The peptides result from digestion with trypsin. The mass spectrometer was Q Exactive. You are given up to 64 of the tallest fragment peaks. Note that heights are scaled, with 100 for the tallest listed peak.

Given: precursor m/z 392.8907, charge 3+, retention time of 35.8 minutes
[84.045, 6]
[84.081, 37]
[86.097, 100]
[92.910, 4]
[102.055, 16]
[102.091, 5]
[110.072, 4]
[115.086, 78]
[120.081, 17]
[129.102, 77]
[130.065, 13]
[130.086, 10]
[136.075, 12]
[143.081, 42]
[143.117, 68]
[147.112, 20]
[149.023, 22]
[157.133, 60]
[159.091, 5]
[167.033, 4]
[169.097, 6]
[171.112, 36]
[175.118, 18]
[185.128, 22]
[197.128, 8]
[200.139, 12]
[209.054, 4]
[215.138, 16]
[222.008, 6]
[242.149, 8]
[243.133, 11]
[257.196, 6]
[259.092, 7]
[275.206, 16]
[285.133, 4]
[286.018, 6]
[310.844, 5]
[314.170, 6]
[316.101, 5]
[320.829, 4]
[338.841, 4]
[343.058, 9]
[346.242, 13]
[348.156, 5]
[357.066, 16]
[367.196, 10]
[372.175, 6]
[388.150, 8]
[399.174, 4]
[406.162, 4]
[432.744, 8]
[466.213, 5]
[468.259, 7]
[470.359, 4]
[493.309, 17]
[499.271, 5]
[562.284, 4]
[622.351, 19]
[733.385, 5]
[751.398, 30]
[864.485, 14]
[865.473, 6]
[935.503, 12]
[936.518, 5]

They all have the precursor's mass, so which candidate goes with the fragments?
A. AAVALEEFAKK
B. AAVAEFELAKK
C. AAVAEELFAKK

A, AAVALEEFAKK.

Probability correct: 99%
Fragment annotation:
ion	m/z
immonium L/I	86.097
a2	115.086
y1-H2O	129.102
int AV-CO	143.117
int AL-CO	157.133
b2	143.081
immonium K-NH3	84.081
int AV	171.112
y6	751.398
int AL	185.128
y1	147.112
y5	622.351
y4	493.309
immonium F	120.081
int LE-CO	215.138
immonium E	102.055
y2	275.206
y7	864.485
y3	346.242
int AK	200.139
y8	935.503
int LE	243.133
y6-H2O²⁺	367.196
y1-NH3	130.086
int EEF-H2O	388.150
y7²⁺	432.744
b3	242.149
int EE	259.092
y8²⁺	468.259
y2-H2O	257.196
int ALE	314.170
immonium E-H2O	84.045
int LEE	372.175
int EFA	348.156
y6-H2O	733.385
int EEF	406.162